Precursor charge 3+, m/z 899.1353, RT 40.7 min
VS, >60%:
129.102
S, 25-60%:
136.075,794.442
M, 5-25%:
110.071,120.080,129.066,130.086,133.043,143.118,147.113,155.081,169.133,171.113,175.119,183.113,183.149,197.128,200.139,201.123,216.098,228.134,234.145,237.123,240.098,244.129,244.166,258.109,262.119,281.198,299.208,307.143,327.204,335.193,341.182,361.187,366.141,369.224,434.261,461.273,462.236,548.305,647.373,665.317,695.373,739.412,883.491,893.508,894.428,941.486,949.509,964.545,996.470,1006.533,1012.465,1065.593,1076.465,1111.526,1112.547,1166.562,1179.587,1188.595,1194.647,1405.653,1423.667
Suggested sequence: AKVENW[Dioxidation]KELGLNSETAVVFNVTSK - fair
Observed mass: 2694.384 Da
Ions assigned:
* 129.10 = y1-18
* 794.44 = y7
* 120.08 = F immonium
* 695.37 = y6
* 200.14 = b2
* 147.11 = y1
* 335.19 = y3
* 1065.59 = y10
* 234.15 = y2
* 893.51 = y8
* 130.09 = y1-17
* 548.31 = y5
* 361.19 = int(VFN)
* 964.55 = y9
* 299.21 = b3
* 1194.65 = y11
* 462.24 = int(FNVT)
* 183.11 = b2-17
* 281.20 = b3-18
* 434.26 = y4

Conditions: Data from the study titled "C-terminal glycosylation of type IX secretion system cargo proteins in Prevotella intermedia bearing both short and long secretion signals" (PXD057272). The biological source of the sample is Prevotella intermedia ATCC 25611 = DSM 20706. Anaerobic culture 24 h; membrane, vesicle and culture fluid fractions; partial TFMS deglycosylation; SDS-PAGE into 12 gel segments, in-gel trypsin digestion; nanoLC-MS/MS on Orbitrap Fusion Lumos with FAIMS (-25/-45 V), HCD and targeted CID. Recorded for this sample: strain: ATCC 25611; medium: brain-heart infusion and tryptic soy broth with hemin, vitamin K and cysteine; time: 24 h growth. Proteins were subjected to digestion with trypsin. Instrument | Orbitrap Fusion Lumos.